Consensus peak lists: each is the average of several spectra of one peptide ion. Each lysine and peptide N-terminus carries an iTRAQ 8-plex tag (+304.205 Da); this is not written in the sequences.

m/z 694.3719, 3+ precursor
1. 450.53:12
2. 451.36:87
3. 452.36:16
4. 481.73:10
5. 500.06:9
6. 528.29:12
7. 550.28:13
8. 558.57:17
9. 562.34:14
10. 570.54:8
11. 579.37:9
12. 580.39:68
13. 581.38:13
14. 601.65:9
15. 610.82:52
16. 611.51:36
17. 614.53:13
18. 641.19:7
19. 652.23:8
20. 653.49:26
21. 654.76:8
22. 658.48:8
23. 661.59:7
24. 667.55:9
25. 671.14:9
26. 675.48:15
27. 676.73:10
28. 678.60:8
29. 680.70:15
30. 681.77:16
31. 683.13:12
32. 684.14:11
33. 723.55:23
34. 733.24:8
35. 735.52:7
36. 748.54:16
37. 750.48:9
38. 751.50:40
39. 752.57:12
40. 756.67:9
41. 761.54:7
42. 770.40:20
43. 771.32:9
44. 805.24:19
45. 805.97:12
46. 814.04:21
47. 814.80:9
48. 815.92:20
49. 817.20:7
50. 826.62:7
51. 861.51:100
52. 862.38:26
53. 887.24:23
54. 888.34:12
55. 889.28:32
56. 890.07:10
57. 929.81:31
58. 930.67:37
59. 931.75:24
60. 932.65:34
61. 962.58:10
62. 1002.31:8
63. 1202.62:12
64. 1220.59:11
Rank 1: GQEEIPEDWLEK
Posterior probability: 99%
PTMs: only the fixed ones
Chemical formula: C79[13C]14H145N21[15N]2O30
Bonds covered: 5 of 11
Protein match: Alpha-glucan phosphorylase 2, cytosolic (PHS2, Q9SD76)
Taxon: Arabidopsis thaliana
Order taken from the database: G1-E4, P6-D8, W9-L10
Annotated peaks:
* 451.36 = y1
* 580.39 = y2
* 1220.59 = y7
* 610.82 = y7²⁺
* 667.55 = y8²⁺
* 748.54 = b4
* 861.51 = b5
* 1202.62 = b8
* 751.50 = b10²⁺
* 815.92 = b11²⁺
* 675.48 = y3-H2O
* 658.48 = y8-H2O²⁺
* 562.34 = y6²⁺ or y2-H2O
* 452.36 = y1 13C
* 581.38 = y2 13C
* 862.38 = b5 13C

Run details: Source organism: Arabidopsis thaliana. The fragments were produced by CID. Expect fragment mass errors of up to 0.5 m/z.